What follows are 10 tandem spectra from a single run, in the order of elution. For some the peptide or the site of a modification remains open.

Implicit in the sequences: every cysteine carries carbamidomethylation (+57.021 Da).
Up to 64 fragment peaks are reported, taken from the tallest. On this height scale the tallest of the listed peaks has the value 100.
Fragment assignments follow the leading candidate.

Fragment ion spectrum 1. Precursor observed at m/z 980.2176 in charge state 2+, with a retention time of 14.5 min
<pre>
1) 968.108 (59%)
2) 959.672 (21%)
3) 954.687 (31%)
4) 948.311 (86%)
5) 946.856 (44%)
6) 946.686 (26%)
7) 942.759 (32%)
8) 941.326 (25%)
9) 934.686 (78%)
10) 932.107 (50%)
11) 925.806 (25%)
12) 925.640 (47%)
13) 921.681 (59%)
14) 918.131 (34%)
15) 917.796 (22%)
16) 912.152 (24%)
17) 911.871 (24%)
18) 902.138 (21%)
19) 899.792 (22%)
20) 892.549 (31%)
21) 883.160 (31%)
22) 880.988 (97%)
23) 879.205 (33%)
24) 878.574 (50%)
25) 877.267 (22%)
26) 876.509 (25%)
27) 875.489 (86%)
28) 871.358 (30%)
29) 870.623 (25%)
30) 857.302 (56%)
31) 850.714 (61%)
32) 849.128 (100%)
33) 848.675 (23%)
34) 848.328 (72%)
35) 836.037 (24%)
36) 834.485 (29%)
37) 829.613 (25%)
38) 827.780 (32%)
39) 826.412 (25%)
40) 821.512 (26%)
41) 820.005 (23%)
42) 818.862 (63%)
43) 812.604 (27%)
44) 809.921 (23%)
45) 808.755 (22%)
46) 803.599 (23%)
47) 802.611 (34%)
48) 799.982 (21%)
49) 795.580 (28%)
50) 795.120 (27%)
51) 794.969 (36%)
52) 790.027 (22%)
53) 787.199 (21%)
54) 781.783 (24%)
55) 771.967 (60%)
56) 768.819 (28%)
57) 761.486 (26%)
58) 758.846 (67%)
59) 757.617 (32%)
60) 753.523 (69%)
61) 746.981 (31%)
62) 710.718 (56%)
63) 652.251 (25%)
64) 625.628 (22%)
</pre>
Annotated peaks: no assignments
Proposed peptide: unknown

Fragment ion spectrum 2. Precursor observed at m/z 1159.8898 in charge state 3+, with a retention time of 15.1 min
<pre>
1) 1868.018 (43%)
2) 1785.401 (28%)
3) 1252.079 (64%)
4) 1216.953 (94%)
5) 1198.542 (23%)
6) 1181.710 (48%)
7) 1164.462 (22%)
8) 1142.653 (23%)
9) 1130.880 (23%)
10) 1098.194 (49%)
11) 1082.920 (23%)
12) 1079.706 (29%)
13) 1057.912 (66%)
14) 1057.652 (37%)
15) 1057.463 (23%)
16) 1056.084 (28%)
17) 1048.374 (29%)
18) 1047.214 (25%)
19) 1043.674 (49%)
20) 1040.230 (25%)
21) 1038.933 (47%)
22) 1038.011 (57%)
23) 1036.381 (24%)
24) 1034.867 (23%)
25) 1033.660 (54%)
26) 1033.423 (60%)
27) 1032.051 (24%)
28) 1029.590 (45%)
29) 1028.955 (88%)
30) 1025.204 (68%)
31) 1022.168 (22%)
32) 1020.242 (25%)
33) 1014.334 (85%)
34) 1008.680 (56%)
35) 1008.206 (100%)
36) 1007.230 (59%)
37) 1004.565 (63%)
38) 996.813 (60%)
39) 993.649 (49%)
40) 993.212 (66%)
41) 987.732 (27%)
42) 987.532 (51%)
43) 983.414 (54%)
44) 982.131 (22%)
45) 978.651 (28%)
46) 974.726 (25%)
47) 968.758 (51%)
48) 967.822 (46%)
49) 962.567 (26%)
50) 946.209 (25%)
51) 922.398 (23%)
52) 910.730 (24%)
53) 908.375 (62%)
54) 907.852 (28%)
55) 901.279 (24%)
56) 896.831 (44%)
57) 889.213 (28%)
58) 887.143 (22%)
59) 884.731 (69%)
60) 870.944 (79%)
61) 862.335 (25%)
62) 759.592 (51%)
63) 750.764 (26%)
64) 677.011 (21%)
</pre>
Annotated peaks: no assignments
Proposed peptide: unidentified

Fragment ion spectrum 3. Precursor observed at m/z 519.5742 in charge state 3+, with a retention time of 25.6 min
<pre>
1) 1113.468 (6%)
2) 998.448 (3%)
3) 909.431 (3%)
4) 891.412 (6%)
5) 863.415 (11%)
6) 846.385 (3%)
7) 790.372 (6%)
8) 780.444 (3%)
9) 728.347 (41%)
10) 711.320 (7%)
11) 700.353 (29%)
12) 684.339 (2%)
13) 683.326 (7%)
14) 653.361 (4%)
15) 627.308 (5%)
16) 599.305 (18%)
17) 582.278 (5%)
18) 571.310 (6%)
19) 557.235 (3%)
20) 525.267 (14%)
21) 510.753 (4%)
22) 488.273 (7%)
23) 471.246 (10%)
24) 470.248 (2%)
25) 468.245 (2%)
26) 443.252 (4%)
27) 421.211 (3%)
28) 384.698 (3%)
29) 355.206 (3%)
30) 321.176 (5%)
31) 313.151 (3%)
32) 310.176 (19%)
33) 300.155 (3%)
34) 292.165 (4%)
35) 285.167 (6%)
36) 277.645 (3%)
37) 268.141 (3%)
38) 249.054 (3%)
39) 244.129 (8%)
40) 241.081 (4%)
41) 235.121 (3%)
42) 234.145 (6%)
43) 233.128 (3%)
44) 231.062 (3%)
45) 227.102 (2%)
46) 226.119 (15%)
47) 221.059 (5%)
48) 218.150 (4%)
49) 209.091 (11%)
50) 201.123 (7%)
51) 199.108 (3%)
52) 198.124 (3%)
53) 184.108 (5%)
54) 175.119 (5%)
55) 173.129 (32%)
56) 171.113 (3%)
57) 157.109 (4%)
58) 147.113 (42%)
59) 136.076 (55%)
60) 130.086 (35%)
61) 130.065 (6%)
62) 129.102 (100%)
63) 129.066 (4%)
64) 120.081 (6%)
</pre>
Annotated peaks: no assignments
Proposed peptide: unknown

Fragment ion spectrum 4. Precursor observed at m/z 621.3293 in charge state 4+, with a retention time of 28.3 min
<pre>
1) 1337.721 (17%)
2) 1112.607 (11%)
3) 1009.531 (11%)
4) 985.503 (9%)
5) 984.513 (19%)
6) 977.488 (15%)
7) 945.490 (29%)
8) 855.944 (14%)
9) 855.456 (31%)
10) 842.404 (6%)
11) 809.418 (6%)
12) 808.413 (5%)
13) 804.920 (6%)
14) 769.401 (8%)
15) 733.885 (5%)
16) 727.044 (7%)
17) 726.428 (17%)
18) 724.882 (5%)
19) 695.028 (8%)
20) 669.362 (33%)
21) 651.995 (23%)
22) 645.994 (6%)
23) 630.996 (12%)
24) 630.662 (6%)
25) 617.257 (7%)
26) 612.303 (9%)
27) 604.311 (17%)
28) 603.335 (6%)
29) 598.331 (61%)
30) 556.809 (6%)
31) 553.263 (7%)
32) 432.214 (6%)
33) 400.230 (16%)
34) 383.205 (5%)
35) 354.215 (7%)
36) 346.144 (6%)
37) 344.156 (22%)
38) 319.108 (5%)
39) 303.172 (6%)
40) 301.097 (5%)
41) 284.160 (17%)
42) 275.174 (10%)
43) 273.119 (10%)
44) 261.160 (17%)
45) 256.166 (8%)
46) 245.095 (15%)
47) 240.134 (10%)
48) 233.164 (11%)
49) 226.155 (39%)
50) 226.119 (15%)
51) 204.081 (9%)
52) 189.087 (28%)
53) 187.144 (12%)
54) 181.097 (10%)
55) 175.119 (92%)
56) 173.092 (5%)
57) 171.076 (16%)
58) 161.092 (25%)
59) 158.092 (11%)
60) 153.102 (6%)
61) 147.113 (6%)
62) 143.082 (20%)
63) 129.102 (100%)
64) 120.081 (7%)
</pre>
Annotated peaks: no assignments
Proposed peptide: unassigned

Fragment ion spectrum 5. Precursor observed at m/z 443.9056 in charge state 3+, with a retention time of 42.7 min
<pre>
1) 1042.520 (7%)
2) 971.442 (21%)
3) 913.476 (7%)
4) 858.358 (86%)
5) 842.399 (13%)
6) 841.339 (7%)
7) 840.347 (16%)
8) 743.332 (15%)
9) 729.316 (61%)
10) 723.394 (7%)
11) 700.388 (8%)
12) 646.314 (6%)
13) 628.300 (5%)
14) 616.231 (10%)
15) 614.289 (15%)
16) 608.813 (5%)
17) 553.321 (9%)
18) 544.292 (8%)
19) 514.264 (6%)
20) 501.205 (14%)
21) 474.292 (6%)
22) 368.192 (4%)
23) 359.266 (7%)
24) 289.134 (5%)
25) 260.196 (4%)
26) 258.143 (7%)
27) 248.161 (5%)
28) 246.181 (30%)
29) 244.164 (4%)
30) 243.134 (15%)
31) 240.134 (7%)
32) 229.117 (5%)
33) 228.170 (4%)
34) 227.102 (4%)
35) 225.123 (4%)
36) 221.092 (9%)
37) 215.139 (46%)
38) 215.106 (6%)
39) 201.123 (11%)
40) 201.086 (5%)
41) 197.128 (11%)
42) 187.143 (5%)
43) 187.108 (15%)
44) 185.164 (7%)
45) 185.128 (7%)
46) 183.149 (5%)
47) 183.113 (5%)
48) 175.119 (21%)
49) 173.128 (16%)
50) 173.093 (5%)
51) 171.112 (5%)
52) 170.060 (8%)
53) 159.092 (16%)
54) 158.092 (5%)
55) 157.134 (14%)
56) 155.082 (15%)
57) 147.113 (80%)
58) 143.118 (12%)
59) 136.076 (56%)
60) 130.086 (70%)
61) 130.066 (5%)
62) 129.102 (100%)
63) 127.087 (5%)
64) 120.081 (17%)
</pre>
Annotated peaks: 147.113 = y1; 260.196 = y2; 359.266 = y3; 544.292 = y10²⁺; 243.134 = b2; 514.264 = b4; 842.399 = b8; 971.442 = b9; 129.102 = y1-H2O; 130.086 = y1-NH3; 225.123 = b2-H2O; 215.139 = a2
Proposed peptide: EIRDPSSGEVIK
Assignment confidence: very likely
Alternative assignments: none found
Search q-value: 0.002
Protein's organism: Treponema denticola

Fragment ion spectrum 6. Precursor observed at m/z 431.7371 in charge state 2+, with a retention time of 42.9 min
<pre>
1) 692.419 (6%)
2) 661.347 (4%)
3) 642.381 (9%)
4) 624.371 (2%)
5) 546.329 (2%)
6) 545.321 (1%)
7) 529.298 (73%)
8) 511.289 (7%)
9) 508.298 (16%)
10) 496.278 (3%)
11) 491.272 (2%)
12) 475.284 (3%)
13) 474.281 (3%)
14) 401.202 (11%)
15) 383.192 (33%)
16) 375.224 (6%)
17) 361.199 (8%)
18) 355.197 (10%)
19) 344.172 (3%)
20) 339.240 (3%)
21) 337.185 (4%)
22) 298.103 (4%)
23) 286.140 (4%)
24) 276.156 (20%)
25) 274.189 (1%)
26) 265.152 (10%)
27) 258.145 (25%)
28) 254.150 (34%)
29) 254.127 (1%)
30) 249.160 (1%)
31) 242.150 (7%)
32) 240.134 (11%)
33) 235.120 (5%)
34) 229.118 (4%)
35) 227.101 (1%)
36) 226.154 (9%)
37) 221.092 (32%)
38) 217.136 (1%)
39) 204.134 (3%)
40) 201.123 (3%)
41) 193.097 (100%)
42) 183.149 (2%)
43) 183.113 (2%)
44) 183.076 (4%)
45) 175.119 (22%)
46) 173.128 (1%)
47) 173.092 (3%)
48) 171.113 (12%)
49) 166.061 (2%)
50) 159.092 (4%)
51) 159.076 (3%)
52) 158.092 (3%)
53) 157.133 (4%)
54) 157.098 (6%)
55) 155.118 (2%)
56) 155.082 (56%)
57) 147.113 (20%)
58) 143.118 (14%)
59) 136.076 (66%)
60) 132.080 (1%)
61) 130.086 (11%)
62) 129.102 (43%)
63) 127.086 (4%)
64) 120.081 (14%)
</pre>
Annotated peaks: 147.113 = y1; 276.156 = y2; 375.224 = y3; 529.298 = y5; 265.152 = y5²⁺; 642.381 = y6; 221.092 = b2; 129.102 = y1-H2O; 130.086 = y1-NH3; 258.145 = y2-H2O; 511.289 = y5-H2O; 624.371 = y6-H2O; 193.097 = a2; 127.086 = int. PG-CO; 155.082 = int. PG; 157.098 = int. GV; 201.123 = int. VE-CO; 229.118 = int. VE; 254.150 = int. PGV; 286.140 = int. GVE; 383.192 = int. PGVE; 136.076 = immonium Y
Proposed peptide: GYIPGVEK
Assignment confidence: likely
Alternative assignments: none found

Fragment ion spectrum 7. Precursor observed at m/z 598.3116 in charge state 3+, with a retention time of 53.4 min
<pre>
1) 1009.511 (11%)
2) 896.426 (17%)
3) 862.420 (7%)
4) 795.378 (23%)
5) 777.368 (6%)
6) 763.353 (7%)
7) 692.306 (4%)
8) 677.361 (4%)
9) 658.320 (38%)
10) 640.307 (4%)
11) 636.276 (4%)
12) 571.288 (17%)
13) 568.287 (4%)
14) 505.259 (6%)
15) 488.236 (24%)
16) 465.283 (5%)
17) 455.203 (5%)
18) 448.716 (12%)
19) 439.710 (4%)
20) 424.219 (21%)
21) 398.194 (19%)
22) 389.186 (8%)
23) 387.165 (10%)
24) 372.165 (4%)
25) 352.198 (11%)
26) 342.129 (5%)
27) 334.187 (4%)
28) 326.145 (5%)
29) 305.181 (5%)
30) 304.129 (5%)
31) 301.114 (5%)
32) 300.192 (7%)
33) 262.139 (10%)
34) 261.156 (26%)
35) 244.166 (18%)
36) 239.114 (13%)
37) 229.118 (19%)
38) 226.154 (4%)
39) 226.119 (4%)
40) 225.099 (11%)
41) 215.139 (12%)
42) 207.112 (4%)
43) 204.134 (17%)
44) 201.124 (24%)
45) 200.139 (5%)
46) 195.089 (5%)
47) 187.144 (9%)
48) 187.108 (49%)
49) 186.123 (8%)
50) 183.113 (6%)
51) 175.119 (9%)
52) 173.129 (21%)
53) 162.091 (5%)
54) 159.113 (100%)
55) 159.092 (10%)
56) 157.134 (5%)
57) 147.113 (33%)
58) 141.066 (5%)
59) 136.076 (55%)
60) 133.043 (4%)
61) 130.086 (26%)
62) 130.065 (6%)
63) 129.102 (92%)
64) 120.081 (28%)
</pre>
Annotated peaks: no assignments
Proposed peptide: unassigned

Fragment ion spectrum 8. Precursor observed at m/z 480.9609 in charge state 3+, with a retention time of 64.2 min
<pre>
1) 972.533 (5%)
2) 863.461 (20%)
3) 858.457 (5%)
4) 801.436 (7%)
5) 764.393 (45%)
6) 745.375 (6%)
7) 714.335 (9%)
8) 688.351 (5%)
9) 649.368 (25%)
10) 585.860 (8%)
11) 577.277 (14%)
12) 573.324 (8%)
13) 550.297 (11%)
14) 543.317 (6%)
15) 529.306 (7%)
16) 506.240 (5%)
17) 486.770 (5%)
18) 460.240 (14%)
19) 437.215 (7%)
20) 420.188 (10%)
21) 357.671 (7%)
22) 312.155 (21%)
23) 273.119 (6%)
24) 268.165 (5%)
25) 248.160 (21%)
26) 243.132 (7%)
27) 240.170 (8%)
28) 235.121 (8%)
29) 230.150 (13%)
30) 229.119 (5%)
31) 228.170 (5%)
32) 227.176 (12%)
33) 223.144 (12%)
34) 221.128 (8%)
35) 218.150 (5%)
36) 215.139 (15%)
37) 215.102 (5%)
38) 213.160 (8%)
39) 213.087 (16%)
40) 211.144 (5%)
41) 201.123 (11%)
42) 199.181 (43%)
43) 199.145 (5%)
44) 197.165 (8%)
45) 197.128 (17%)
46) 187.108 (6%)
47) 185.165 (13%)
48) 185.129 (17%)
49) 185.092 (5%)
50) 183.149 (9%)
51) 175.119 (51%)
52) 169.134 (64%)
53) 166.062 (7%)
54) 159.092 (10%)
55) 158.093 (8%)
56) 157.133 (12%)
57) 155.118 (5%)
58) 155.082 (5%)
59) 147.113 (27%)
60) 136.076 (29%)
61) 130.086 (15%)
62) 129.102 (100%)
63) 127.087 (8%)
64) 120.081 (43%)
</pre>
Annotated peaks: 147.113 = y1; 248.160 = y2; 460.240 = y4; 573.324 = y5; 688.351 = y6; 801.436 = y7; 227.176 = b2; 129.102 = y1-H2O; 130.086 = y1-NH3; 230.150 = y2-H2O; 199.181 = a2
Proposed peptide: IIIATKLDLPDTK
Assignment confidence: near certain
Alternative assignments: none found
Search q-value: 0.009
Protein's organism: Treponema denticola

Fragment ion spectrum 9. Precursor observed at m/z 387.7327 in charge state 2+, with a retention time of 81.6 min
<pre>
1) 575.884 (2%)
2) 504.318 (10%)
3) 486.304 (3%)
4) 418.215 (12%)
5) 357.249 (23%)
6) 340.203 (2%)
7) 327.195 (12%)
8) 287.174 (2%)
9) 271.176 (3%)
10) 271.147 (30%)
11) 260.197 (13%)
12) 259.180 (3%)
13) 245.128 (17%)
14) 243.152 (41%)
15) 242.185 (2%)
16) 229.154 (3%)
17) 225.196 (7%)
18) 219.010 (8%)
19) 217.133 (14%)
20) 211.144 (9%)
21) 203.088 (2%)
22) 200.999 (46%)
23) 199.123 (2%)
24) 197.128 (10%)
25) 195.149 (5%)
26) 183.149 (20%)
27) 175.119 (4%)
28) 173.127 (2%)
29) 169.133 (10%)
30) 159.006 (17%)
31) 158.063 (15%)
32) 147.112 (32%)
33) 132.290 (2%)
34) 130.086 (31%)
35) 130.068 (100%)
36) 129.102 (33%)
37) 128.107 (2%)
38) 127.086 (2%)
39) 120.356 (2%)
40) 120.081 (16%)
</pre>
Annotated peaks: no assignments
Proposed peptide: no peptide assigned

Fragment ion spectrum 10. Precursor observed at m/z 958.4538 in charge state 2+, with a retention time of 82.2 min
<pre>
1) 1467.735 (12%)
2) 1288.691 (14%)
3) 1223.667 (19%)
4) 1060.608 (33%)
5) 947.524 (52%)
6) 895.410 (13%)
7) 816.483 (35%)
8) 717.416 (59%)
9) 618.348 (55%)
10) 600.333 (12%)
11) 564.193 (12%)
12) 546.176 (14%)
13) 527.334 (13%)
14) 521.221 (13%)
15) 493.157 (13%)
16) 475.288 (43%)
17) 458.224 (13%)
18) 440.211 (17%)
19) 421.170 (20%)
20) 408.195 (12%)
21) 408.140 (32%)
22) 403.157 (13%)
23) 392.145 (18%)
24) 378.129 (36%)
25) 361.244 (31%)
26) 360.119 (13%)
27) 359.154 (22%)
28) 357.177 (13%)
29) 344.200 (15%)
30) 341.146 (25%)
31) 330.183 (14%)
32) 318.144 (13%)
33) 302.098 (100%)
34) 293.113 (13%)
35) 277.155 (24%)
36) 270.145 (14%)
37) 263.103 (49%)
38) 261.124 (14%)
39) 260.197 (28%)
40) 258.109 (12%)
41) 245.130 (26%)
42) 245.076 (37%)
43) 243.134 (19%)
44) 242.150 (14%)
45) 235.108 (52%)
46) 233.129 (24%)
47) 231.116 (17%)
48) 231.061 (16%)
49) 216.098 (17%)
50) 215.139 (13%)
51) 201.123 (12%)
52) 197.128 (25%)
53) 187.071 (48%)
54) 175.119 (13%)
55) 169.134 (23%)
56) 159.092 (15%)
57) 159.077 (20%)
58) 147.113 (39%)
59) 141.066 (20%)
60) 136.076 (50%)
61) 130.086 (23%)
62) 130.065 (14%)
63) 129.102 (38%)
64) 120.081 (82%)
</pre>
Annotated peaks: no assignments
Proposed peptide: no reliable match

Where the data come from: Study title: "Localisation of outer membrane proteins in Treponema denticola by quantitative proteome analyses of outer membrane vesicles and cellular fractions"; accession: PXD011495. The sample material stems from Treponema denticola ATCC 35405. Sample conditions: strain: ATCC 35405. Digested with trypsin. The spectra were recorded on Q Exactive.